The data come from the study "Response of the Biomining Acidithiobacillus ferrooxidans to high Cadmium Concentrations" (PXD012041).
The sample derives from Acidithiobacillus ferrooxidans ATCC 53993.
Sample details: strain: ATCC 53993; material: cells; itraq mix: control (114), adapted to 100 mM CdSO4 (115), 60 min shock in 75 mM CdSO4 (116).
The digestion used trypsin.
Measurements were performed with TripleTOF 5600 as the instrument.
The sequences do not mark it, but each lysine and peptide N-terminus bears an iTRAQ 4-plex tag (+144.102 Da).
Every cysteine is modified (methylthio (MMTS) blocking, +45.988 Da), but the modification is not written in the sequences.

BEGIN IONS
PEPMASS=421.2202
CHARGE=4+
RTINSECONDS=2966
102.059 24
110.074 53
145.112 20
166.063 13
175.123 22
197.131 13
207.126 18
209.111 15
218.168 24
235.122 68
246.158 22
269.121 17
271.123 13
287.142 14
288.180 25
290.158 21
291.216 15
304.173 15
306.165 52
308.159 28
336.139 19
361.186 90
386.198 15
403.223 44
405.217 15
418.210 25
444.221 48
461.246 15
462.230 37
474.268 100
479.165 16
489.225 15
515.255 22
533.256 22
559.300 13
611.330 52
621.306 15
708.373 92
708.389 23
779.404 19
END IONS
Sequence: TDTAEQLAPHAVER
How sure: confident, 99%
Mods: only the fixed ones; Elemental formula: C68[13C]3H116N21[15N]O25; Theoretical neutral mass: 1680.8553 Da; Bond coverage: 8 of 13; From protein: Heavy metal-binding domain-containing protein (DN052_15690, A0A2W1KE08); Position in protein: 2-15; Organism: Acidithiobacillus ferrooxidans; Neutral mass: 1680.852 Da; Residues whose order the peaks leave open: A4-L7, V12-R14
Ions assigned: 110.07: imm H, 246.16: b1, 306.17: y5 2+, 361.19: b2, 386.20: y3-NH3, 403.22: y3, 444.22: b3-H2O, 462.23: b3, 474.27: y4, 515.26: b4-H2O, 611.33: y5, 708.37: y6, 779.40: y7